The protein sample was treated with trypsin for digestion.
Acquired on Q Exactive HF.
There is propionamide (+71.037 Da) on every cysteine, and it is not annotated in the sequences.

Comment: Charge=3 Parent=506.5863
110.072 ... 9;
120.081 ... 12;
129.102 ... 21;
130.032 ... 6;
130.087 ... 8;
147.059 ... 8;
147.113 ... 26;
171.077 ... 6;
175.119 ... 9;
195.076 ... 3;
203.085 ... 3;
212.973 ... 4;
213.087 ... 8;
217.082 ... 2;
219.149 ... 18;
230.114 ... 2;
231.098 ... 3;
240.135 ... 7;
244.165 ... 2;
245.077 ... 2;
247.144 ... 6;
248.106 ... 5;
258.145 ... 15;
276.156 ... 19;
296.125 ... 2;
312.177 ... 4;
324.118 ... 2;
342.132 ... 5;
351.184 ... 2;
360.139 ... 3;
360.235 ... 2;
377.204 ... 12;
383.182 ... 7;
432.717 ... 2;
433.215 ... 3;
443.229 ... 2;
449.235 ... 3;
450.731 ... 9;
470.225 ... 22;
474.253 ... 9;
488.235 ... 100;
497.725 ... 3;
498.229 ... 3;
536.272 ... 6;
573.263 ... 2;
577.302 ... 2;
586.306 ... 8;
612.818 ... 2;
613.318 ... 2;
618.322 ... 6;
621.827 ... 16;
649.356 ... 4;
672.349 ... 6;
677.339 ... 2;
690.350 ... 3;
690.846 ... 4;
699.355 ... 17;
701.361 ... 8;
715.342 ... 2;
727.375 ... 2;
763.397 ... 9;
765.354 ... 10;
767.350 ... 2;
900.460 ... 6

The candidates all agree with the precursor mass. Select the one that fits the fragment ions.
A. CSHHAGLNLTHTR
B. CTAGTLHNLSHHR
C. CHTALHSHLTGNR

Candidate B.

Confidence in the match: very strong
Labelled peaks: {"imm(H)": 110.072, "a1": 147.059, "y1": 175.119, "TAG internal": 230.114, "a2": 248.106, "y2": 312.177, "y3": 449.235, "y7^2": 450.731, "y4": 536.272, "y10-H2O^2": 577.302, "y10^2": 586.306, "y11-H2O^2": 612.818, "y11-NH3^2": 613.318, "y11^2": 621.827, "y5": 649.356, "y12^2": 672.349, "y6": 763.397, "y7": 900.460}